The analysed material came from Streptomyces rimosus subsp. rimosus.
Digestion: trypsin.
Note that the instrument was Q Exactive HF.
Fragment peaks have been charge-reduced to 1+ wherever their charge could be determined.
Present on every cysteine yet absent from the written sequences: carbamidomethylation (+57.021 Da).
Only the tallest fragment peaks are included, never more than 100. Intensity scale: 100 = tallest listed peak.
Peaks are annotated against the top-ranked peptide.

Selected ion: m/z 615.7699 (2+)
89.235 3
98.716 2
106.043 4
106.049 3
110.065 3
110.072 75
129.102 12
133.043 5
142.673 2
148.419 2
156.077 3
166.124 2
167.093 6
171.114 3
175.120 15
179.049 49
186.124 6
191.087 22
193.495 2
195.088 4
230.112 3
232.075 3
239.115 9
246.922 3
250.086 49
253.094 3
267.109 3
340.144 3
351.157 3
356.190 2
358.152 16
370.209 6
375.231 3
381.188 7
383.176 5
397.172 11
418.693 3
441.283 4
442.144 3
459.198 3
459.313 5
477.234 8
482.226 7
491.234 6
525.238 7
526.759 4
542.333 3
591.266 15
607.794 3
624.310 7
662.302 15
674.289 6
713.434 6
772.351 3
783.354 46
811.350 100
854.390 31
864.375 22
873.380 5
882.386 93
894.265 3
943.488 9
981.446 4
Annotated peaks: 110.072 immonium H | 133.043 immonium C(cam) | 167.093 int GH-CO | 171.114 int AV | 179.049 y1 | 195.088 int GH | 232.075 y2-H2O | 239.115 int HT | 250.086 y2 | 340.144 b3-H2O | 358.152 b3 | 397.172 b8-H2O++ | 459.198 b4 | 482.226 b10-H2O++ | 491.234 b10++ | 525.238 y11-H2O++ | 526.759 b11++ | 674.289 b7 | 772.351 y8 | 783.354 a8 | 811.350 b8 | 854.390 a9 | 864.375 b9-H2O | 873.380 y9 | 882.386 b9 | 981.446 b10
Peptide: YGHTTGGHAVAC [99%]
PTMs: only the fixed ones | Error: +0.4 ppm | Bond coverage: 7 of 11 | Precursor neutral mass: 1229.525 Da | Specificity: one end was not made by the enzyme